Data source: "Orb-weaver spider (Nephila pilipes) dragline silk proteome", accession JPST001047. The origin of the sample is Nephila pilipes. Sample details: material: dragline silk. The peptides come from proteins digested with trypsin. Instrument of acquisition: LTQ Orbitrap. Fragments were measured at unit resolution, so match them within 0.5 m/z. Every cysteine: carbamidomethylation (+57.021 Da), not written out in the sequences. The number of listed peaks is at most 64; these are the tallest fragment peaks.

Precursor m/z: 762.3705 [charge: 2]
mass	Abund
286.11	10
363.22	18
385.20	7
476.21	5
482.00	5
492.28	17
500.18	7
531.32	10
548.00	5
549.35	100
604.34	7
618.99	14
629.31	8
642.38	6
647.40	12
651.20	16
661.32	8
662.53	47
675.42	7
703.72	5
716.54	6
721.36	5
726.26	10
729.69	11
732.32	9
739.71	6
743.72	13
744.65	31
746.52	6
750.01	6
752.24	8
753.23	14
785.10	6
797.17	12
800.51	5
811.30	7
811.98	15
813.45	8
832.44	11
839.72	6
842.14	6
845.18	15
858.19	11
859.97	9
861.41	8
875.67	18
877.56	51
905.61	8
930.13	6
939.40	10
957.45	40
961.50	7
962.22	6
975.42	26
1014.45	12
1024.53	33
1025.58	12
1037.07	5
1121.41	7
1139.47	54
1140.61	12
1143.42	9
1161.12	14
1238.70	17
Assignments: 363.22 -> y3 | 492.28 -> y4 | 549.35 -> y5 | 662.53 -> y6 | 877.56 -> y8 | 1024.53 -> y9 | 1139.47 -> y10 | 1238.70 -> y11 | 286.11 -> b3 | 385.20 -> b4 | 500.18 -> b5 | 647.40 -> b6 | 975.42 -> b9 | 531.32 -> y5-H2O | 746.52 -> y7-NH3 | 1121.41 -> y10-H2O | 629.31 -> b6-H2O | 957.45 -> b9-H2O | 1014.45 -> b10-H2O | 1143.42 -> b11-H2O | 753.23 -> parent-H2O 2+ | 1025.58 -> y9 isotope | 1140.61 -> y10 isotope
Leading candidate: VGEVDFNTIGETSR
Match probability: 0.99
Molecular formula: C64H102N18O25
Calculated monoisotopic mass: 1522.7264 Da
Precursor mass error: +0.1 ppm
Share of listed intensity explained: 58%
Bond coverage: 8 of 13
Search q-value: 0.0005
Stretches of unproven order: V1-E3, N7-T8, T12-R14